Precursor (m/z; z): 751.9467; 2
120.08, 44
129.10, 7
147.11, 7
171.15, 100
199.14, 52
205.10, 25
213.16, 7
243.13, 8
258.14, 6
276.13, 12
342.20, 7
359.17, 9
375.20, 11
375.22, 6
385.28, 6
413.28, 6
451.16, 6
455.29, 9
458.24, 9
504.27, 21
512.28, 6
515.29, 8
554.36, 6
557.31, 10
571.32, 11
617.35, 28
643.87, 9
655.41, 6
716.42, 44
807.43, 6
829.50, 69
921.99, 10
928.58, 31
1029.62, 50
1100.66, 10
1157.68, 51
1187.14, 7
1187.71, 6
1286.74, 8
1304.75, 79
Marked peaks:
y1: 147.11
y3: 375.22
y4: 504.27
y5: 617.35
y6: 716.42
y7: 829.50
y8: 928.58
y9: 1029.62
y10: 1100.66
y11: 1157.68
y12: 1304.75
b2: 199.14
y1-H2O: 129.10
y2-H2O: 258.14
y12-H2O: 1286.74
y12-H2O++: 643.87
b6-H2O: 557.31
a2: 171.15
int. FG: 205.10
int. VL: 213.16
int. LE: 243.13
int. FGA: 276.13
int. VLE: 342.20
int. VFGA: 375.20
int. TVLV: 413.28
int. LVLE: 455.29
imm(F): 120.08
Hits: {"VVFGATVLVLEVEK": "firm"}
PTMs: none
Elemental formula: C71H119N15O20
Precursor mass error: +2.2 ppm
Intensity explained: 88%
Cleavages seen: 11 of 13
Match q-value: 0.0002
Protein: Transcription elongation factor GreA (greA, A0A2K8UE89)
Residues: 86-99
Residues whose order the peaks leave open: V12-E13

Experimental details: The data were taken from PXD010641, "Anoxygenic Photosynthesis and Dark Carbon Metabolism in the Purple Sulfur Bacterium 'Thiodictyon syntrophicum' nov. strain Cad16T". The biological source of the sample is Candidatus Thiodictyon syntrophicum str. Cad16. Peptides were produced with trypsin as the protease. Tandem mass spectra were obtained on Q Exactive by means of HCD fragmentation.